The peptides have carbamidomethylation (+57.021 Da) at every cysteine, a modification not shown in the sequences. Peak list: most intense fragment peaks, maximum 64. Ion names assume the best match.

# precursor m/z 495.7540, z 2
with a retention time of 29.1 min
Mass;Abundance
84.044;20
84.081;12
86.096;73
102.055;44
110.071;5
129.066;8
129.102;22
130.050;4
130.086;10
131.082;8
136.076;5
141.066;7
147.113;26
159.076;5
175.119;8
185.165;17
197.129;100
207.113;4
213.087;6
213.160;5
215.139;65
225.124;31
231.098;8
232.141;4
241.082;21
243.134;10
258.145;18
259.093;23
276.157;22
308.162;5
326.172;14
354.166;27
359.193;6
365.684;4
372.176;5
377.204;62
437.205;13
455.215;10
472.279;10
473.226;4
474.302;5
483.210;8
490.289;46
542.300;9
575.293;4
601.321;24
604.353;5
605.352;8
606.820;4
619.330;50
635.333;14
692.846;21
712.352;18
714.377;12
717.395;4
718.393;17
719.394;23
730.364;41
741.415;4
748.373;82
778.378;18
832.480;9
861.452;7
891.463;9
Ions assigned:
| m/z | ion |
|---|---|
| 748.373 | y6 |
| 86.096 | L/I immonium |
| 215.139 | a2 |
| 377.204 | y3 |
| 619.330 | y5 |
| 490.289 | y4 |
| 102.055 | a1 |
| 730.364 | y6-H2O |
| 225.124 | b2-H2O |
| 354.166 | b3-H2O |
| 147.113 | y1 |
| 601.321 | y5-H2O |
| 259.093 | int EE |
| 129.102 | y1-H2O |
| 276.157 | y2 |
| 241.082 | int EE-H2O |
| 84.044 | E-H2O immonium |
| 258.145 | y2-H2O |
| 84.081 | K-NH3 immonium |
| 130.086 | y1-NH3 |
| 243.134 | b2 |
| 472.279 | y4-H2O |
| 483.210 | b4-H2O |
| 231.098 | int TE |
| 861.452 | y7 |
| 213.087 | int TE-H2O |
| 359.193 | y3-H2O |
| 372.176 | b3 |
| 365.684 | y6-H2O++ |
| 473.226 | int EELT |
Assignment: ELEELTEK
Estimated probability: 0.99
Modifications: none | Calculated mass: 989.4917 Da | Precursor mass error: +1.8 ppm | Cleavages seen: 7 of 7 | Taxon: Toxoplasma gondii | Order not shown by the fragments: none

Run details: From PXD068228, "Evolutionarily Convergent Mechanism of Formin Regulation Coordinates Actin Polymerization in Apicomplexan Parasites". The sample material stems from Toxoplasma gondii ME49. Conditions of this sample: strain: ME49; extract: in-gel tryptic digest. The protease here was trypsin. The instrument was Orbitrap Eclipse.